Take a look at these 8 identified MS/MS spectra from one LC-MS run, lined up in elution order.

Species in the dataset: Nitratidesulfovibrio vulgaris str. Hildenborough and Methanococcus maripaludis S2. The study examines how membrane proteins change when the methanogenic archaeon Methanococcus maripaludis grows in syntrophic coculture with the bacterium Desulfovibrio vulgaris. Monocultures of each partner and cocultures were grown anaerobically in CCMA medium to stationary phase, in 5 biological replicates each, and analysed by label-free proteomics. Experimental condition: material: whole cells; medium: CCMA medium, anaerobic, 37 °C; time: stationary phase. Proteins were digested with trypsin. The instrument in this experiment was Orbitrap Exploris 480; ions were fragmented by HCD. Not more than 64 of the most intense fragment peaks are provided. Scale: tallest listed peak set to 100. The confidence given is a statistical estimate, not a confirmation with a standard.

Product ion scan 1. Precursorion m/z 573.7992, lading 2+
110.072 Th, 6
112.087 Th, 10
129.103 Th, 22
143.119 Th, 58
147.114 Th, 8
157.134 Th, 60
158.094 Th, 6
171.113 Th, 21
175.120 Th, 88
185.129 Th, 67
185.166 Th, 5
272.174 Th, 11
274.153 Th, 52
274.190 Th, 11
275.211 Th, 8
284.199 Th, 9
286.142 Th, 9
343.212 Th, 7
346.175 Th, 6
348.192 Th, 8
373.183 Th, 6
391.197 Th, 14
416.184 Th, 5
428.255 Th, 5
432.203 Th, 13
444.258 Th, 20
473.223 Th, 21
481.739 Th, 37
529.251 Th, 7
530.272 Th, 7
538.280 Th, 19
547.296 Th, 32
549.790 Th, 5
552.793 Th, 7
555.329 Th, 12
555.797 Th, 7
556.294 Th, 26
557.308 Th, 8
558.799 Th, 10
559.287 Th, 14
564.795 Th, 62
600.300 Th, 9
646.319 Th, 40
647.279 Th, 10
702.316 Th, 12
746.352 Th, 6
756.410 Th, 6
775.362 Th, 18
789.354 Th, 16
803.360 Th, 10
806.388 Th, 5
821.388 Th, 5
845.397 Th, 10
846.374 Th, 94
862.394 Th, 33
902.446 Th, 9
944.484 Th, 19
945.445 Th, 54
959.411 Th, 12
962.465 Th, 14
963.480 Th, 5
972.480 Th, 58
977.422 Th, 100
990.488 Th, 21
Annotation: 112.087 -> Imm-R-NH3 | 157.134 -> a(2) | 158.094 -> y(1)-NH3 | 175.120 -> y(1) | 185.129 -> b(2) | 284.199 -> b(3) | 373.183 -> y(3)-H2O | 391.197 -> y(3) | 428.255 -> b(5) | 432.203 -> y(8)²⁺ | 473.223 -> y(9)-NH3²⁺ | 481.739 -> y(9)²⁺ | 530.272 -> y(4)-NH3 | 538.280 -> y(10)²⁺ | 547.296 -> y(4) | 564.795 -> precursor-H2O²⁺ | 600.300 -> b(7) | 702.316 -> y(6)-NH3 | 756.410 -> b(8) | 789.354 -> y(7)-NH3 | 806.388 -> y(7) | 845.397 -> y(8)-H2O | 846.374 -> y(8)-NH3 | 944.484 -> a(10) | 945.445 -> y(9)-NH3 | 962.465 -> y(9) | 972.480 -> b(10)
ID: ALVGSGDRSER - 0.99
Likely also present: AVDSESDTAPR, charge 2, m/z 574.27; its peaks: 171.113 -> b(2) | 272.174 -> y(2) | 286.142 -> b(3) | 343.212 -> y(3) | 444.258 -> y(4) | 559.287 -> y(5) | 646.319 -> y(6) | 775.362 -> y(7) | 862.394 -> y(8) | 977.422 -> y(9)

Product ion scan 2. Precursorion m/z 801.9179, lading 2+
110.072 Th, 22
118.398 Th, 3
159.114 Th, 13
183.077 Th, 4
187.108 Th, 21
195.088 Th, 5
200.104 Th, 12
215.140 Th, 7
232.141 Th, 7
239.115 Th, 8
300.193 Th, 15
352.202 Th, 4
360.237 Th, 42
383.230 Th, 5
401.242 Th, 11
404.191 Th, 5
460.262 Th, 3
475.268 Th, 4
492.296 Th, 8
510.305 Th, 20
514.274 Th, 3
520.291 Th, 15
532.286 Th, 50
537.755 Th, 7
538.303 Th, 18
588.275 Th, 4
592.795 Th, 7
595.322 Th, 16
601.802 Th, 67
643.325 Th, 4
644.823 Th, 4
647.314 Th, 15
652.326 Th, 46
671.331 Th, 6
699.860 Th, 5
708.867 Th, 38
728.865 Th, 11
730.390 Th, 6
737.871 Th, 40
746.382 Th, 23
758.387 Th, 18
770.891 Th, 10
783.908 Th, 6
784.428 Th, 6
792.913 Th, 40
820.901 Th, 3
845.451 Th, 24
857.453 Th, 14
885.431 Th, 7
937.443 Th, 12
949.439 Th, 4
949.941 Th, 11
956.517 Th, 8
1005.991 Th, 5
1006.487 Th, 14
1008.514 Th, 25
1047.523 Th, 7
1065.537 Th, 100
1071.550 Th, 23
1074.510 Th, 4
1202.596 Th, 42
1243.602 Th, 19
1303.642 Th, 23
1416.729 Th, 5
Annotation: 110.072 -> Imm-H | 159.114 -> a(2) | 187.108 -> b(2) | 195.088 -> internal HG | 215.140 -> internal LT | 239.115 -> internal TH | 300.193 -> b(3) | 352.202 -> internal LTH | 360.237 -> y(3) | 383.230 -> b(4)-H2O | 401.242 -> b(4) | 475.268 -> y(4) | 510.305 -> a(5) | 514.274 -> y(5)-H2O | 520.291 -> b(5)-H2O | 532.286 -> y(5) | 538.303 -> b(5) | 592.795 -> y(11)-H2O²⁺ | 595.322 -> b(6) | 601.802 -> y(11)²⁺ | 643.325 -> y(12)-H2O²⁺ | 647.314 -> y(6) | 652.326 -> y(12)²⁺ | 699.860 -> y(13)-H2O²⁺ | 708.867 -> y(13)²⁺ | 728.865 -> b(14)²⁺ | 730.390 -> a(7) | 746.382 -> y(7) | 758.387 -> b(7) | 792.913 -> precursor-H2O²⁺ | 845.451 -> y(8) | 857.453 -> b(8) | 956.517 -> b(9) | 1008.514 -> y(9) | 1047.523 -> y(10)-H2O | 1065.537 -> y(10) | 1071.550 -> b(10) | 1202.596 -> y(11) | 1243.602 -> b(12) | 1303.642 -> y(12) | 1416.729 -> y(13)
ID: SVLTHGYVVDGDGRK - 0.99

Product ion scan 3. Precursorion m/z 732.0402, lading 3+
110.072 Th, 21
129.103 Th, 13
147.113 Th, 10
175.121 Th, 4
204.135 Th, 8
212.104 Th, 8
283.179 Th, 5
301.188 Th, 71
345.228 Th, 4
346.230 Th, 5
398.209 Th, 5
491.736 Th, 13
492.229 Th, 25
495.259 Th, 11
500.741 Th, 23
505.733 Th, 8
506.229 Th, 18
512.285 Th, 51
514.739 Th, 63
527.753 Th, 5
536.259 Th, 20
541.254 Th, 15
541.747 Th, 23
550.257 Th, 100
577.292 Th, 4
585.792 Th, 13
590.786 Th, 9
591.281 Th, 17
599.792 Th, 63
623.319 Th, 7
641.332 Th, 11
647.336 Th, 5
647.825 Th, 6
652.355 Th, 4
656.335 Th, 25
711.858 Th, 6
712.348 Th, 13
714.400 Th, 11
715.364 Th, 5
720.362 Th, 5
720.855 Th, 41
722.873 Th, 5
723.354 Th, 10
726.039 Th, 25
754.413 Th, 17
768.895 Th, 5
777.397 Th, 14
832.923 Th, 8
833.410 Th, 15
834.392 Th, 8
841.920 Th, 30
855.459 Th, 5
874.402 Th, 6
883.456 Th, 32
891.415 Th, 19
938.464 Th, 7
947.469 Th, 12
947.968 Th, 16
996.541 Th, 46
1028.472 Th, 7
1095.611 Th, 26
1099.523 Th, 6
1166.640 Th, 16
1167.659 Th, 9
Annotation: 110.072 -> Imm-H | 129.103 -> y(1)-H2O | 147.113 -> y(1) | 204.135 -> y(2) | 212.104 -> internal PN | 283.179 -> y(3)-H2O | 301.188 -> y(3) | 398.209 -> y(4)-NH3 | 495.259 -> y(5)-NH3 | 505.733 -> b(10)-H2O²⁺ | 506.229 -> b(10)-NH3²⁺ | 512.285 -> y(5) | 514.739 -> b(10)²⁺ | 541.254 -> b(11)-H2O²⁺ | 541.747 -> b(11)-NH3²⁺ | 550.257 -> b(11)²⁺ | 590.786 -> b(12)-H2O²⁺ | 591.281 -> b(12)-NH3²⁺ | 599.792 -> b(12)²⁺ | 623.319 -> y(6)-H2O | 641.332 -> y(6) | 647.336 -> b(13)-H2O²⁺ | 647.825 -> b(13)-NH3²⁺ | 652.355 -> y(12)²⁺ | 656.335 -> b(13)²⁺ | 711.858 -> b(14)-H2O²⁺ | 712.348 -> b(14)-NH3²⁺ | 720.855 -> b(14)²⁺ | 726.039 -> precursor-H2O³⁺ | 754.413 -> y(7) | 777.397 -> b(15)²⁺ | 833.410 -> b(16)-NH3²⁺ | 834.392 -> b(8) | 841.920 -> b(16)²⁺ | 883.456 -> y(8) | 891.415 -> b(9) | 938.464 -> b(18)-H2O²⁺ | 947.469 -> b(18)²⁺ | 947.968 -> b(18)²⁺+i | 996.541 -> y(9) | 1028.472 -> b(10) | 1095.611 -> y(10) | 1166.640 -> y(11)
ID: QSGGRGQYGHAVIEIEPNPGK - 0.99

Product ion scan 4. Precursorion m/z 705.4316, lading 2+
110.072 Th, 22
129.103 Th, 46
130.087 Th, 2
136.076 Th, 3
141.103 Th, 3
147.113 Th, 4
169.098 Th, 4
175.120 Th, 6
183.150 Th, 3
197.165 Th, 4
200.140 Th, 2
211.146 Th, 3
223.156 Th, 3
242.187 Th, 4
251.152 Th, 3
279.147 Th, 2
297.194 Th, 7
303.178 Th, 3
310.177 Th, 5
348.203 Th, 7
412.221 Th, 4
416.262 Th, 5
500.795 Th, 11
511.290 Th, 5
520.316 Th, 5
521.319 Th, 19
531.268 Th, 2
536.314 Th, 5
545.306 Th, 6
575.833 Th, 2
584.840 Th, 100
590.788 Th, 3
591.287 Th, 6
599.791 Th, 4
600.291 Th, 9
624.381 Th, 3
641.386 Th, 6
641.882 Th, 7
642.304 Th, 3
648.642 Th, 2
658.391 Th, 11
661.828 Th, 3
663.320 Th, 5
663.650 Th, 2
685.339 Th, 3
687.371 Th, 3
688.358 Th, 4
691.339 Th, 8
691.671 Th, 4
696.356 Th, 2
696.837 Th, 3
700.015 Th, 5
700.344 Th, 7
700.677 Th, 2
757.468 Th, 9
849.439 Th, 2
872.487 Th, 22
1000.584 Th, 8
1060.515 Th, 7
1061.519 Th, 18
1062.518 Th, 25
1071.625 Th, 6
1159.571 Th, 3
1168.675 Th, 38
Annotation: 141.103 -> internal PA-CO | 169.098 -> internal PA | 175.120 -> y(1) | 183.150 -> internal IP-CO | 200.140 -> internal AK | 211.146 -> internal IP | 242.187 -> b(2) | 297.194 -> internal PAK | 412.221 -> internal PAKD | 416.262 -> y(4) | 500.795 -> y(9)²⁺ | 511.290 -> internal PAKDV | 536.314 -> y(10)²⁺ | 545.306 -> y(5) | 575.833 -> y(11)-H2O²⁺ | 584.840 -> y(11)²⁺ | 641.386 -> y(12)²⁺ | 641.882 -> y(12)²⁺+i | 658.391 -> y(6) | 872.487 -> y(8) | 1000.584 -> y(9) | 1071.625 -> y(10) | 1168.675 -> y(11)
ID: KIPAKDVIEAVAR - 0.99

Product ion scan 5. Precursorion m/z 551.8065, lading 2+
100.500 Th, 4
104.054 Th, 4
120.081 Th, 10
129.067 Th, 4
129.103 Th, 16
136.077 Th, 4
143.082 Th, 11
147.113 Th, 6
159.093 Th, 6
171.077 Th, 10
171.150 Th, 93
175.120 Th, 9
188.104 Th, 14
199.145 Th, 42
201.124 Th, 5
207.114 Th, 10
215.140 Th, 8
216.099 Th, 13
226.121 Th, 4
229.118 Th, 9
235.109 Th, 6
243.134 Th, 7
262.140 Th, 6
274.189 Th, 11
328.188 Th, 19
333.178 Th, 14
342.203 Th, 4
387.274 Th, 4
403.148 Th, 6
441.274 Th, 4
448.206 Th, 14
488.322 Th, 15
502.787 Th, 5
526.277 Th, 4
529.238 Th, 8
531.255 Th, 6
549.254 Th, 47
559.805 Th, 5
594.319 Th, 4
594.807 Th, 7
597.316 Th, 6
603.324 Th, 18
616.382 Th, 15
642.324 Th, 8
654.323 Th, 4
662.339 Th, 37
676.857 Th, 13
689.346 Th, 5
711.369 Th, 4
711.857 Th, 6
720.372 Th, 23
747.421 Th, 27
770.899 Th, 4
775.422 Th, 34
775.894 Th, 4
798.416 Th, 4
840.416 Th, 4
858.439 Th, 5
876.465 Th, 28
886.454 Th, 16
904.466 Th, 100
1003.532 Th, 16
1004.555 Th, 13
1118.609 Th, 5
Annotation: 129.103 -> y(1)-H2O | 147.113 -> y(1) | 171.150 -> a(2) | 199.145 -> b(2) | 201.124 -> internal VE-CO | 215.140 -> internal IT | 229.118 -> internal VE | 243.134 -> internal EL | 262.140 -> y(2) | 328.188 -> b(3) | 333.178 -> y(3) | 342.203 -> internal VEL | 403.148 -> internal TDAD | 441.274 -> b(4) | 448.206 -> y(4) | 549.254 -> y(5) | 662.339 -> y(6) | 775.422 -> y(7) | 886.454 -> y(8)-H2O | 904.466 -> y(8) | 1003.532 -> y(9)
ID: VVELITDADK - 0.99
Likely also present: NTSFSNKEMQTLVR, charge 3, m/z 552.28; its peaks: 175.120 -> y(1) | 216.099 -> b(2) | 274.189 -> y(2) | 387.274 -> y(3) | 488.322 -> y(4) | 616.382 -> y(5) | 747.421 -> y(6) | 876.465 -> y(7) | 1004.555 -> y(8) | 1118.609 -> y(9)

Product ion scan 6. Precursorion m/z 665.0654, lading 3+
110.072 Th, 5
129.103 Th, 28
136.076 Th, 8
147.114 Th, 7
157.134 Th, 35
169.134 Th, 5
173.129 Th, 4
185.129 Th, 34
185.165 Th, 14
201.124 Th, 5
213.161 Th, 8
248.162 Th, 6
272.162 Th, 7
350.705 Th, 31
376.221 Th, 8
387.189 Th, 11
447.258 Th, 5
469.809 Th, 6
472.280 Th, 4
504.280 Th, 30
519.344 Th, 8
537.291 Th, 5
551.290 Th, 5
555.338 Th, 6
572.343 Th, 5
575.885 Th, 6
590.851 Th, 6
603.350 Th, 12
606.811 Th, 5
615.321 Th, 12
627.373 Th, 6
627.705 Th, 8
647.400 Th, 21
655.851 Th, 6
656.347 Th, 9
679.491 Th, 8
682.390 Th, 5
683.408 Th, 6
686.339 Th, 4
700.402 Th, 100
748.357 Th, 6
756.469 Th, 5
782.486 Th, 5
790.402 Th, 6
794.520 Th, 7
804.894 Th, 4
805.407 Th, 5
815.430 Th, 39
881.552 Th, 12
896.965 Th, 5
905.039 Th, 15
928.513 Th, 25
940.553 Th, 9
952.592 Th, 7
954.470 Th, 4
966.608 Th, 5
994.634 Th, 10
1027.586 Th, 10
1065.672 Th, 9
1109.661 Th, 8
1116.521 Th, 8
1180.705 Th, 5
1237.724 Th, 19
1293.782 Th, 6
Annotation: 129.103 -> y(1)-H2O | 147.114 -> y(1) | 157.134 -> a(2) | 185.129 -> b(2) | 185.165 -> internal IV-CO | 213.161 -> internal IV | 248.162 -> y(2) | 272.162 -> b(3) | 350.705 -> y(8)²⁺ | 376.221 -> y(4) | 387.189 -> b(4) | 447.258 -> y(5) | 504.280 -> y(6) | 603.350 -> y(7) | 627.373 -> y(19)³⁺ | 627.705 -> y(19)³⁺+i | 647.400 -> b(12)²⁺ | 682.390 -> y(8)-H2O | 683.408 -> y(14)²⁺ | 700.402 -> y(8) | 756.469 -> b(7) | 815.430 -> y(9) | 905.039 -> y(18)²⁺ | 928.513 -> y(10) | 940.553 -> y(19)²⁺ | 966.608 -> b(9) | 1027.586 -> y(11) | 1065.672 -> b(10) | 1237.724 -> y(13) | 1293.782 -> b(12)
ID: IASDLKKPIVLDPVGAGATK - 0.99

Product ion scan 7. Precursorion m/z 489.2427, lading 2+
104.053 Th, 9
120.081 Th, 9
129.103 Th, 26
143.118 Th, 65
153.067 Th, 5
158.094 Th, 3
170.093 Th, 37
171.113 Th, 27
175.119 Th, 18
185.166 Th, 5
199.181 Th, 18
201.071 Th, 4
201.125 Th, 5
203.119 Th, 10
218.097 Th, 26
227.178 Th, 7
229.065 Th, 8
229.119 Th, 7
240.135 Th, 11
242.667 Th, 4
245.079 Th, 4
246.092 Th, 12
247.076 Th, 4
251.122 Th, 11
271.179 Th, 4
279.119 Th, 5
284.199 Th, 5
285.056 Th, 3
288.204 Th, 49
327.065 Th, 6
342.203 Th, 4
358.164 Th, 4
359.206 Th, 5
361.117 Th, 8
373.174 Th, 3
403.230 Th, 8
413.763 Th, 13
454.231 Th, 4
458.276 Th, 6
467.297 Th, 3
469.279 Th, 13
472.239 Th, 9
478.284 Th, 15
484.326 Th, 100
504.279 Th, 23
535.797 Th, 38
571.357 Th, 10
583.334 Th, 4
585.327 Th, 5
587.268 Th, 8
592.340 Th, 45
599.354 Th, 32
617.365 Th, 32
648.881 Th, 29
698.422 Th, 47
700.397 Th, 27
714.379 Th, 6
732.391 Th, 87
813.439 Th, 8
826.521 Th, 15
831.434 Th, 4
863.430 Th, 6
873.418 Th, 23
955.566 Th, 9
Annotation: 104.053 -> Imm-M | 158.094 -> y(1)-NH3 | 175.119 -> y(1) | 218.097 -> a(2) | 229.065 -> b(2)-NH3 | 246.092 -> b(2) | 271.179 -> y(2)-NH3 | 288.204 -> y(2) | 361.117 -> b(3) | 403.230 -> y(3) | 504.279 -> y(4) | 599.354 -> y(5)-H2O | 617.365 -> y(5) | 714.379 -> y(6)-H2O | 732.391 -> y(6) | 863.430 -> y(7)
ID: NMDLTDLR - 0.99
Likely also present: AVILDEKVDPVIR, charge 3, m/z 489.63; its peaks: 171.113 -> b(2) | 284.199 -> b(3) | 484.326 -> y(4) | 698.422 -> y(6) | 826.521 -> y(7) | 955.566 -> y(8)

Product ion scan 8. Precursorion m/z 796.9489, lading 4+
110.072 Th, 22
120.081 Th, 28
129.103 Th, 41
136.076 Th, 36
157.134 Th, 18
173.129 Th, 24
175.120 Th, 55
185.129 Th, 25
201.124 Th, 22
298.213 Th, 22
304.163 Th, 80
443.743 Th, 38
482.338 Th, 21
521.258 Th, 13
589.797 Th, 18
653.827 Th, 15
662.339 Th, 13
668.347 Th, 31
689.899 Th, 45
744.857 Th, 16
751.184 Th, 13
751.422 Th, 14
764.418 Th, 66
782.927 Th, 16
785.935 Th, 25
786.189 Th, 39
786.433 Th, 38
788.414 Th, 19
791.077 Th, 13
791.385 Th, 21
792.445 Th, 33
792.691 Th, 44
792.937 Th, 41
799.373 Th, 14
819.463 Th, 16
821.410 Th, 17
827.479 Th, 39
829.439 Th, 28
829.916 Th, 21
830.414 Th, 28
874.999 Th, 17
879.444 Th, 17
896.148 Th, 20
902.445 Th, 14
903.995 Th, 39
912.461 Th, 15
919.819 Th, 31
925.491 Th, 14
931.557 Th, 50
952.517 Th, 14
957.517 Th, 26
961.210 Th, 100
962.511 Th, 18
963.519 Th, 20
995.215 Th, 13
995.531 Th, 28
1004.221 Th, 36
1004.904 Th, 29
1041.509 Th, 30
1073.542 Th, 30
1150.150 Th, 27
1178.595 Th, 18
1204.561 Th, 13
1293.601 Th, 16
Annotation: 157.134 -> a(2) | 173.129 -> internal SL-CO | 175.120 -> y(1) | 185.129 -> b(2) | 201.124 -> internal SL | 298.213 -> b(3) | 304.163 -> y(2) | 443.743 -> y(7)²⁺ | 482.338 -> b(5) | 653.827 -> y(11)-NH3²⁺ | 662.339 -> y(11)²⁺ | 689.899 -> b(13)²⁺ | 764.418 -> y(20)³⁺ | 792.445 -> precursor-H2O⁴⁺ | 792.691 -> precursor-NH3⁴⁺ | 792.937 -> precursor-NH3⁴⁺+i | 874.999 -> b(17)²⁺ | 903.995 -> y(16)²⁺ | 925.491 -> y(25)³⁺ | 931.557 -> b(18)²⁺ | 961.210 -> b(27)³⁺ | 1004.221 -> b(28)³⁺ | 1150.150 -> b(22)²⁺
ID: ALLLASLPDRGRDAVSLLPPQDRTPVEER - 0.90